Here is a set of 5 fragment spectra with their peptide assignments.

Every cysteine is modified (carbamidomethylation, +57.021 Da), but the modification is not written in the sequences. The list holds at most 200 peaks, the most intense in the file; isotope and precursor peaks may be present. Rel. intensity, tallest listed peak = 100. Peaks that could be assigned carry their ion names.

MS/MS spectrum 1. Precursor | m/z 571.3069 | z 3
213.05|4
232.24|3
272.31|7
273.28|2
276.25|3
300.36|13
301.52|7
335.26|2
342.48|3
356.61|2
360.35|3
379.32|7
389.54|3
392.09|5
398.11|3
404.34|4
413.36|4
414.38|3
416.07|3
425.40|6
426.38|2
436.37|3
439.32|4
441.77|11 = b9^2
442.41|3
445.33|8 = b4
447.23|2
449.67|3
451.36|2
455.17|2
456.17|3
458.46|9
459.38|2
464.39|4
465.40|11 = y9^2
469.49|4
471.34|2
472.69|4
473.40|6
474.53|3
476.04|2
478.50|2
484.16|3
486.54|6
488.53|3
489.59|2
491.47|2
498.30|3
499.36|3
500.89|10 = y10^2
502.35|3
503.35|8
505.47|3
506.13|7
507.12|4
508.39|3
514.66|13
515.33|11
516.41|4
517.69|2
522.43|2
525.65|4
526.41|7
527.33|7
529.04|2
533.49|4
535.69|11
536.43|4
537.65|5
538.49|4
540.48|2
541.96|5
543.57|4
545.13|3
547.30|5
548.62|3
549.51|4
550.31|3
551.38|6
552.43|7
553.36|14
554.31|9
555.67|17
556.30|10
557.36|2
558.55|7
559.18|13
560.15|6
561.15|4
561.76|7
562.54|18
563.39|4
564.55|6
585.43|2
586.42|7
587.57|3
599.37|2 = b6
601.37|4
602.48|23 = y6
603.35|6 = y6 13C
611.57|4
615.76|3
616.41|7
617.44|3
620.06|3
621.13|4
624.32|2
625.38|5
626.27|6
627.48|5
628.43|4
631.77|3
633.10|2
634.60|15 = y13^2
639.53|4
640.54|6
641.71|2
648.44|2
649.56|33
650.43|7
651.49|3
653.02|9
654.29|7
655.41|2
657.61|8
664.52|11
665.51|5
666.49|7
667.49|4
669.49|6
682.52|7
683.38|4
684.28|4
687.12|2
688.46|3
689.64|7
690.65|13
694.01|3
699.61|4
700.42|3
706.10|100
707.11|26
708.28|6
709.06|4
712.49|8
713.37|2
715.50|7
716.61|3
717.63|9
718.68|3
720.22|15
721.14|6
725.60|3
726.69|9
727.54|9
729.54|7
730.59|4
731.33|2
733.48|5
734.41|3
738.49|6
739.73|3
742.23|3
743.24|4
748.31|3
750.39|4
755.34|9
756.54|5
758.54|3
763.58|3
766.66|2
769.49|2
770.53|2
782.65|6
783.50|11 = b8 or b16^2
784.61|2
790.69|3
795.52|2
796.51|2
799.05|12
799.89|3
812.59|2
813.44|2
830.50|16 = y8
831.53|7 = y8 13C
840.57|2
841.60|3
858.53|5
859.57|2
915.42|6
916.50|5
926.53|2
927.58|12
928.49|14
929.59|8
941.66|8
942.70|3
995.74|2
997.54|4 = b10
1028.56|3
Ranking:
1. GCNLPGIAVDLPAVSTK 90%

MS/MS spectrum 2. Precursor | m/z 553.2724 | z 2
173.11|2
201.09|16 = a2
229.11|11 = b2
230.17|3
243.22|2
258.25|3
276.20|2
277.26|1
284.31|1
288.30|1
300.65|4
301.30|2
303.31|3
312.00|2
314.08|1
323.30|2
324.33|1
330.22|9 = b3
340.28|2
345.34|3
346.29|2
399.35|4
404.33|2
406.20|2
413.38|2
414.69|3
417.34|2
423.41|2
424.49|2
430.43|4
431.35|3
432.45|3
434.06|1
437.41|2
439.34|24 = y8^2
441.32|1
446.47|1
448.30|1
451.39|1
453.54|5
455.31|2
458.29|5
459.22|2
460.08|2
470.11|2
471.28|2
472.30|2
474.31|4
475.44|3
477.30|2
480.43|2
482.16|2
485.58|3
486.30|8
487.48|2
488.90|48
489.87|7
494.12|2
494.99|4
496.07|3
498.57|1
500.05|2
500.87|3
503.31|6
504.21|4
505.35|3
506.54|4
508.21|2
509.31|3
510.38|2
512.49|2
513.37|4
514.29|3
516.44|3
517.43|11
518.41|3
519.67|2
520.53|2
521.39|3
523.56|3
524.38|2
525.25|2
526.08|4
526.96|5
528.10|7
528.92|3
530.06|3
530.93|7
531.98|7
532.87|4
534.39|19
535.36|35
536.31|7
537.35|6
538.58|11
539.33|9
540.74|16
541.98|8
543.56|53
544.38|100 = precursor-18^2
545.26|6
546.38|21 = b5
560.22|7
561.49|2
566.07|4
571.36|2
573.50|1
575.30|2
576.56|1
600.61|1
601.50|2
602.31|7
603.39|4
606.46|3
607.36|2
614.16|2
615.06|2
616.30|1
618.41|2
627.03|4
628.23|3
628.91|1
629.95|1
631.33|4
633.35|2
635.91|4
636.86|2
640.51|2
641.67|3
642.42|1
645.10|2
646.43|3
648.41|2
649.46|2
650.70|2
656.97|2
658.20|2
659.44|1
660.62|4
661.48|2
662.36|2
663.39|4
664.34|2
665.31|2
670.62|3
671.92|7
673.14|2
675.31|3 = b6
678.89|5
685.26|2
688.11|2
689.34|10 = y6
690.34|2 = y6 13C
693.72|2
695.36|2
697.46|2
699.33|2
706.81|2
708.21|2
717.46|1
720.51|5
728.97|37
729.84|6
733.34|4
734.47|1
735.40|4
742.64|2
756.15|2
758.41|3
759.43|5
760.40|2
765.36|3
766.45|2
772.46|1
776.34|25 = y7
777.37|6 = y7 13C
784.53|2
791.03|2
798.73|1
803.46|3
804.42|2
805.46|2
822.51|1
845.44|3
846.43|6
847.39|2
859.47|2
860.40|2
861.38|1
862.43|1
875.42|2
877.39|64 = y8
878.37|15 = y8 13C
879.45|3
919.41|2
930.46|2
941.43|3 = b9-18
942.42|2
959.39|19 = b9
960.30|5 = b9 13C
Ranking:
1. DITSEEQGVK 99%

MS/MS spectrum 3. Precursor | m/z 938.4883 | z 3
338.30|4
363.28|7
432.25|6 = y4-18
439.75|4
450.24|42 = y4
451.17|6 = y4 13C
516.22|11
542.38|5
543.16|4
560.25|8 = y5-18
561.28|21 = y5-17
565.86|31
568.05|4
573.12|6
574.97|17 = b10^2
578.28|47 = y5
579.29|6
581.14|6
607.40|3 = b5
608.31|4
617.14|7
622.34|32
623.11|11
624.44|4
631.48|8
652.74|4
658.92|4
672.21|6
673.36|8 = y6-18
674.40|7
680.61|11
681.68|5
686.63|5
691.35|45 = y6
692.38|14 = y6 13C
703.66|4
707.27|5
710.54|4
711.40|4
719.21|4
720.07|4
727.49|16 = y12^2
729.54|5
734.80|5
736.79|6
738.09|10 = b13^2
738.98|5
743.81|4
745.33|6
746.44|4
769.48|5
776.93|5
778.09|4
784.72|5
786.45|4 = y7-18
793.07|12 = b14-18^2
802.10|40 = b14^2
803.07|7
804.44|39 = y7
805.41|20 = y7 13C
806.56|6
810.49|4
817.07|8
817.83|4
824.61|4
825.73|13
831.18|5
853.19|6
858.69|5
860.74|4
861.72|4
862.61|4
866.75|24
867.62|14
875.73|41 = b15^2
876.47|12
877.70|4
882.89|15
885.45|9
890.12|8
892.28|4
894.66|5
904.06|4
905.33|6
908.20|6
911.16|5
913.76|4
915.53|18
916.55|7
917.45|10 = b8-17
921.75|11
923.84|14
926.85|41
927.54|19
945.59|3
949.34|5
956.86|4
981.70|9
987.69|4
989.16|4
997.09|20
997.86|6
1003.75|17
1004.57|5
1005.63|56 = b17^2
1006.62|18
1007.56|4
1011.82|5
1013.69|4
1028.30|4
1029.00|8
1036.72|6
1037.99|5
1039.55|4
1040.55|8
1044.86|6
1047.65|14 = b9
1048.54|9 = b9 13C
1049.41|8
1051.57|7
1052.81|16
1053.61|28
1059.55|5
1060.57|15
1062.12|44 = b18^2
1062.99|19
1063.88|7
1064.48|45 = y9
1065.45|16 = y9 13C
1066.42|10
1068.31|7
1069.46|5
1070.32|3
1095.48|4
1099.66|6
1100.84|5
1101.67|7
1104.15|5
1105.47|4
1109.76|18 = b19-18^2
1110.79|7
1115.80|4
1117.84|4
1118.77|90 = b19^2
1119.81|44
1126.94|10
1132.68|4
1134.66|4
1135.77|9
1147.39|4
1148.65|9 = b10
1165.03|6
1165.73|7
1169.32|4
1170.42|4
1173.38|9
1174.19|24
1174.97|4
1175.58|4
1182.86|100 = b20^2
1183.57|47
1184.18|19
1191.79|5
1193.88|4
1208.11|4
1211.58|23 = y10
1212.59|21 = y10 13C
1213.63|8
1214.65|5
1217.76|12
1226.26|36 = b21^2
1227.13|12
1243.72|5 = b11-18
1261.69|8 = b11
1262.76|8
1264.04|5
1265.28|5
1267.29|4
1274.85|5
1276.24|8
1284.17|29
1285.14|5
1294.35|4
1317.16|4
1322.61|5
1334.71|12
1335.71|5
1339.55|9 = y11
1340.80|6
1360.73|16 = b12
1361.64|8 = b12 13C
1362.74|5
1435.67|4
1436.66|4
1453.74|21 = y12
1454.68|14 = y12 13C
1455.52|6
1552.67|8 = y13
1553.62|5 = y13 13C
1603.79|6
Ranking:
1. VQEIHAQQLTLVNQFMELLQSDTK 99%

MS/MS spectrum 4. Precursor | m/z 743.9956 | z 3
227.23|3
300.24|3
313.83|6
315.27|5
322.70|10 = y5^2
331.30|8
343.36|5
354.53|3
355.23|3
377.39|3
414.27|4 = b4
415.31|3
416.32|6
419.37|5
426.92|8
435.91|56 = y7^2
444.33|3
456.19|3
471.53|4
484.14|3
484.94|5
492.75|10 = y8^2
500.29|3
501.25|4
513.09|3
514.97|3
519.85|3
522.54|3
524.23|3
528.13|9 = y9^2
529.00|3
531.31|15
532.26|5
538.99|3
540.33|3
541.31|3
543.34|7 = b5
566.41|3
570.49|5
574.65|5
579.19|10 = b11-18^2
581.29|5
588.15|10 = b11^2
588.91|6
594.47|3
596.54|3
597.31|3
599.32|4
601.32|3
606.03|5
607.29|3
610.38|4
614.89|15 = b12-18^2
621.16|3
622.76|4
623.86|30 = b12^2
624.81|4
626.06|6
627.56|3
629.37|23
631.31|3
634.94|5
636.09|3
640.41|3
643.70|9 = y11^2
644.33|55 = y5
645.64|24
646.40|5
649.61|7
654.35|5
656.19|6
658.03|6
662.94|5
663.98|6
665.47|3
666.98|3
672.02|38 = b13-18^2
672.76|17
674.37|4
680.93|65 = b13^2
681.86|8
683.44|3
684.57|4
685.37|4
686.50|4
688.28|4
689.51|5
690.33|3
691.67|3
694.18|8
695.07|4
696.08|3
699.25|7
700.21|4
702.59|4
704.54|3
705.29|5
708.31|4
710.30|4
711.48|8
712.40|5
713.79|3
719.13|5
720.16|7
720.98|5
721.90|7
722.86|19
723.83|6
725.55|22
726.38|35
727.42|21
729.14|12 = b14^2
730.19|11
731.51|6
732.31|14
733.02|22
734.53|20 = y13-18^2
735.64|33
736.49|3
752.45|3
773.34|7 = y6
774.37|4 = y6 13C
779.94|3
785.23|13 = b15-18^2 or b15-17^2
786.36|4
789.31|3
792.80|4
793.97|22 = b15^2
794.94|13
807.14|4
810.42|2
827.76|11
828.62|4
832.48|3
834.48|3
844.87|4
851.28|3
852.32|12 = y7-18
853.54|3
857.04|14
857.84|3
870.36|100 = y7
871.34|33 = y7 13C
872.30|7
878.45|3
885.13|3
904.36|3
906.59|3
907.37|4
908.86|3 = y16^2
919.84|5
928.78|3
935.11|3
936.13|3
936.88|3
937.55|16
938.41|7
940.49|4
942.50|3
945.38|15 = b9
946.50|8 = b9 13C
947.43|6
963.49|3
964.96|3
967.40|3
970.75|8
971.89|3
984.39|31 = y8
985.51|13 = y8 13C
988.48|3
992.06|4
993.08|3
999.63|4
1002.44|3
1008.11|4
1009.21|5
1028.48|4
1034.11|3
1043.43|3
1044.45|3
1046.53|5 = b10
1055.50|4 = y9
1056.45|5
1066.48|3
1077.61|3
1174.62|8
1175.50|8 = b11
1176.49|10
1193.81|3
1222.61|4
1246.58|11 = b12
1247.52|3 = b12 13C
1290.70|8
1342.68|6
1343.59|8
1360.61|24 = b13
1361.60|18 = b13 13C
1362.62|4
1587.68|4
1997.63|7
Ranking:
1. DKVAEDSAETEANPEPQEDR 99%

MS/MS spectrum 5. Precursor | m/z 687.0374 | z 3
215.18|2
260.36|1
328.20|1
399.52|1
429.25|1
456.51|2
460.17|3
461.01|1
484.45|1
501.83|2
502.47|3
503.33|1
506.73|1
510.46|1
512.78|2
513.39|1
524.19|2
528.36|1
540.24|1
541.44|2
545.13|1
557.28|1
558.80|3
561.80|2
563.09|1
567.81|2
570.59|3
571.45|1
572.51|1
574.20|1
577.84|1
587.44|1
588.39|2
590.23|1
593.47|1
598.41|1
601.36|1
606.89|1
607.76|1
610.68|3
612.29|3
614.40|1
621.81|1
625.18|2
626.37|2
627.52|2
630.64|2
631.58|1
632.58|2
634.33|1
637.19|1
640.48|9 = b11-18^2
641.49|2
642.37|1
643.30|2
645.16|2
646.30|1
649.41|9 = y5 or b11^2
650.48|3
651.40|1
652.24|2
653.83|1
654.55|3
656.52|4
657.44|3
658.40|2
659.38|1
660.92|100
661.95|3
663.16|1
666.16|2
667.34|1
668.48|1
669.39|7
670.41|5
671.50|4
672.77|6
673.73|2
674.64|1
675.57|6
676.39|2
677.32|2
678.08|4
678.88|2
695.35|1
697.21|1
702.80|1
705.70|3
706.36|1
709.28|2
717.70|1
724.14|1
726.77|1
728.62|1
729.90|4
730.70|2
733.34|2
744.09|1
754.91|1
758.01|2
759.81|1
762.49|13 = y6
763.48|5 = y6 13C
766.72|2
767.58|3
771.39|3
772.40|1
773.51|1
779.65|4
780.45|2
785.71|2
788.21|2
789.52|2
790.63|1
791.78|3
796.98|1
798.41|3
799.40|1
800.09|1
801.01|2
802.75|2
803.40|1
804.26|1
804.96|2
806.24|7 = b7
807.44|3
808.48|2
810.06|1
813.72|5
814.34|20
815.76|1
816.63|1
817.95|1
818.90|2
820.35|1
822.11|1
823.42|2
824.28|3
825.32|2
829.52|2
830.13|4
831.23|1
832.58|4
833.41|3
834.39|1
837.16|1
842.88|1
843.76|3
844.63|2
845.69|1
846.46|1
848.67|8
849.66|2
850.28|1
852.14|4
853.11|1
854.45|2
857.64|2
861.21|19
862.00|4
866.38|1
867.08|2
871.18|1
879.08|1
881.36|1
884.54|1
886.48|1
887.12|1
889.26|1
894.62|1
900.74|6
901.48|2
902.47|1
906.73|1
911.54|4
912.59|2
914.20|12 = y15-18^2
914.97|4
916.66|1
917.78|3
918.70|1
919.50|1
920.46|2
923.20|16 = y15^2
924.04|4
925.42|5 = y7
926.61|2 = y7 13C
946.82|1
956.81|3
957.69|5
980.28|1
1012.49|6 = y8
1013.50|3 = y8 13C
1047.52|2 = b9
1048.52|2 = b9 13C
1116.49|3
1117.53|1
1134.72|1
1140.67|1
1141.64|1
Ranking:
1. TILADEYLQSYIFEILK 99%

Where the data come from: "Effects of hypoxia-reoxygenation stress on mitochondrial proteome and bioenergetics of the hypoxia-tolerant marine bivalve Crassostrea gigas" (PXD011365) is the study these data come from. Species of origin: Magallana gigas. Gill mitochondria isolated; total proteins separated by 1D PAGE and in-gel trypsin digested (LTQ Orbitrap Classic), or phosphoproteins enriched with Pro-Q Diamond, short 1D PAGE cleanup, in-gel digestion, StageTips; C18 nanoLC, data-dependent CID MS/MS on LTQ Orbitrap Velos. Peptides were generated by digestion with trypsin. Low-resolution MS/MS; allow 0.5 m/z on fragment masses.